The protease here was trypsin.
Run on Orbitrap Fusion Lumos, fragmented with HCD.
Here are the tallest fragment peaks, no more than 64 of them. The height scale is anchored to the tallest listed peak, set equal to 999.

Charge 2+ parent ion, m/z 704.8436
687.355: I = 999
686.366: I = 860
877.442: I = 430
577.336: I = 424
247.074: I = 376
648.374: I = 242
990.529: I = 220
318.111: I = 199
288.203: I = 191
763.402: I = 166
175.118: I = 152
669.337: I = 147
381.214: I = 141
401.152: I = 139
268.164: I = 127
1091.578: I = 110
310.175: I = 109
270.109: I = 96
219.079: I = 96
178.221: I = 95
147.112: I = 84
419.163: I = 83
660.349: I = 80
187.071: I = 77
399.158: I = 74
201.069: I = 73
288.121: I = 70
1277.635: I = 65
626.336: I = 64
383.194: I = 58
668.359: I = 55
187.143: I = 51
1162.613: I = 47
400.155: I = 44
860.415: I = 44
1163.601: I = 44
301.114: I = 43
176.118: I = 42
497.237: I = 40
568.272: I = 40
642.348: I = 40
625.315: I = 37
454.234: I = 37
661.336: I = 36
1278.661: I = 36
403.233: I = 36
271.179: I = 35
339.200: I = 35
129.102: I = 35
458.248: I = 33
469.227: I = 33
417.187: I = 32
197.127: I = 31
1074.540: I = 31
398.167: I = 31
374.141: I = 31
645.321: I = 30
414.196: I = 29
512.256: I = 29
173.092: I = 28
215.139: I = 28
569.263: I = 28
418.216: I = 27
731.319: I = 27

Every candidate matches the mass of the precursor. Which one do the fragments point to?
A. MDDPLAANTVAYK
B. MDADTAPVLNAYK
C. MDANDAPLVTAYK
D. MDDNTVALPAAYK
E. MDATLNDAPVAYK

Answer E: MDATLNDAPVAYK. Matched ions (b and y): 6 for A, 8 for B, 8 for C, 6 for D and 14 for E.

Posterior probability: 99%
Labelled peaks: 129.102 [y1-H2O], 147.112 [y1], 173.092 [int(AT)], 187.071 [int(DA)], 187.143 [int(TL-CO)], 197.127 [int(PV)], 215.139 [int(TL)], 219.079 [a2], 247.074 [b2], 268.164 [int(APV)], 270.109 [int(DAT-H2O)], 288.121 [int(DAT)], 301.114 [int(NDA)], 310.175 [y2], 318.111 [b3], 381.214 [y3], 383.194 [int(DAPV)], 398.167 [int(NDAP)], 401.152 [b4-H2O], 414.196 [int(LNDA)], 419.163 [b4], 577.336 [y5], 648.374 [y6], 763.402 [y7], 860.415 [y8-NH3], 877.442 [y8], 990.529 [y9], 1074.540 [y10-NH3], 1091.578 [y10], 1162.613 [y11], 1277.635 [y12]